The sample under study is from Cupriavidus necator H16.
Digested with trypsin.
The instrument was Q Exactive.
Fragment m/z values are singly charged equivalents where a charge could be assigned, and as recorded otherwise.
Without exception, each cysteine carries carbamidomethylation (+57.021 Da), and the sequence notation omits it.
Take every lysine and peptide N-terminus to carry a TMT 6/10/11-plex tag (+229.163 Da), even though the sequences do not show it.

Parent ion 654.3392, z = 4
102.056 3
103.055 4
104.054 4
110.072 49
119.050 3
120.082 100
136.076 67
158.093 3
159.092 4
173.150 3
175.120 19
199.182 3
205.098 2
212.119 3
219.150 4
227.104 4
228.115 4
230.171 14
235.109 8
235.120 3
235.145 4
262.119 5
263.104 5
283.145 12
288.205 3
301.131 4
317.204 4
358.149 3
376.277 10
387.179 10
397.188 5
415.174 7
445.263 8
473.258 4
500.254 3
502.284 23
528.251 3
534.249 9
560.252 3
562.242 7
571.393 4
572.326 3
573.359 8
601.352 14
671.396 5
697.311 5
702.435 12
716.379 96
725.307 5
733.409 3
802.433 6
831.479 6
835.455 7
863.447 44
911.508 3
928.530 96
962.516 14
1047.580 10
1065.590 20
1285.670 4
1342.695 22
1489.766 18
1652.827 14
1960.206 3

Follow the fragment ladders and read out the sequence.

The neutral mass is 2613.328 Da for the 4+ precursor at m/z 654.3392.

Series: y; read from: C-terminus; start: water plus a proton (19.018):
y1 175.120: +156.102 = R
y2 288.205: +113.085 = L/I
y(n) 571.393: +283.188 = a gap (residues unknown)
y(n) 702.435: +131.042 = M
y(n) 831.479: +129.044 = E
y(n) 928.530: +97.051 = P
y(n) 1065.590: +137.060 = H
y(n) 1285.670: +220.080 = a gap that may be G + Y (this step gives no order)
y(n) 1342.695: +57.025 = G
y(n) 1489.766: +147.071 = F
y(n) 1652.827: +163.061 = Y
Mass difference, last y ion to MH+: 961.51 = a gap (residues unknown)

b series from the N-terminal end, starting value H+ (1.007):
b1 317.204: +316.197 = S with the terminal +229.16
b2 445.263: +128.059 = Q
b3 502.284: +57.021 = G
b4 601.352: +99.068 = V
b5 716.379: +115.027 = D
b6 863.447: +147.068 = F
b7 962.516: +99.069 = V

So far the sequence reads SQGVDFVYFG[220.080]HPEM[283.188]LR, with masses in place of the unread parts. L stands for leucine or isoleucine, which have the same mass.

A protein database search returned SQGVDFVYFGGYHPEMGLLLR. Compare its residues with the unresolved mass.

220.080: GY, 220.085 by calculation
283.188: GLL, 283.190 by calculation
Peptide mass: 2613.325 Da (calculated).

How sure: 0.99
Identified fragments: 175.120 y(1), 288.205 y(2), 571.393 y(5), 702.435 y(6), 831.479 y(7), 928.530 y(8), 1065.590 y(9), 1285.670 y(11), 1342.695 y(12), 1489.766 y(13), 1652.827 y(14), 317.204 b(1), 445.263 b(2), 502.284 b(3), 601.352 b(4), 716.379 b(5), 863.447 b(6), 962.516 b(7), 158.093 y(1)-NH3, 911.508 y(8)-NH3, 1047.580 y(9)-H2O, 573.359 a(4), 835.455 a(6), 205.098 internal-FG, 227.104 internal-PE, 235.109 internal-DF-CO, 235.120 internal-HP, 262.119 internal-FGG, 263.104 internal-DF, 301.131 internal-YH, 415.174 internal-GGYH, 528.251 internal-PEMGL, 102.056 Imm-E, 104.054 Imm-M, 110.072 Imm-H, 120.082 Imm-F, 136.076 Imm-Y, 230.171 tag ion